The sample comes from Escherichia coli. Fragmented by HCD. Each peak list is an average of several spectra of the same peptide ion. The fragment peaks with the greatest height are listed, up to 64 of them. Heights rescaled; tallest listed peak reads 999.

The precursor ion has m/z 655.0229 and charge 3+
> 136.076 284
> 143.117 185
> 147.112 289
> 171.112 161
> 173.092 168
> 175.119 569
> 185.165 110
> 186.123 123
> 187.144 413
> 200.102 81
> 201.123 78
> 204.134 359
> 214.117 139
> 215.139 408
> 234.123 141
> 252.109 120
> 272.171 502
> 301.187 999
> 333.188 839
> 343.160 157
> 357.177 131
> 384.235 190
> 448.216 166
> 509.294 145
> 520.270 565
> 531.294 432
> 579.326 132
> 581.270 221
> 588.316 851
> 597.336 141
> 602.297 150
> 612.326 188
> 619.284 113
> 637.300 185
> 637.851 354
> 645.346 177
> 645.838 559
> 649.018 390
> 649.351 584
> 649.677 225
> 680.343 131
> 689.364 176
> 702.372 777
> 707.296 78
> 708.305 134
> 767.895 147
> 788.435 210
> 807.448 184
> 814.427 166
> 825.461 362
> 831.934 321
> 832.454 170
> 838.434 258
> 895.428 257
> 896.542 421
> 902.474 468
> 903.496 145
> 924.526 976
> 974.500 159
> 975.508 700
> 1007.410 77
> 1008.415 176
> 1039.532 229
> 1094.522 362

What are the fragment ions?
147.11,y1
204.13,y2
301.19,y3
689.36,y6
788.44,y7
902.47,y8
1039.53,y9
520.27,y9++
384.24,b3
825.46,b8
924.53,b9
531.29,b10++
588.32,b11++
637.85,b12++
702.37,b13++
767.90,b14++
831.93,b15++
186.12,y2-H2O
807.45,b8-H2O
896.54,a9
649.02,precursor-H2O+++
649.35,precursor-NH3+++
201.12,internal-TV
214.12,internal-NV
252.11,internal-HN
343.16,internal-NVE
649.68,precursor-NH3+++ iso1

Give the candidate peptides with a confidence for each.
RNIPVGSTVHNVEMKPGK - almost certain, 99%

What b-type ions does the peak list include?
b3, b8, b9, b10, b11, b12, b13, b14 and b15.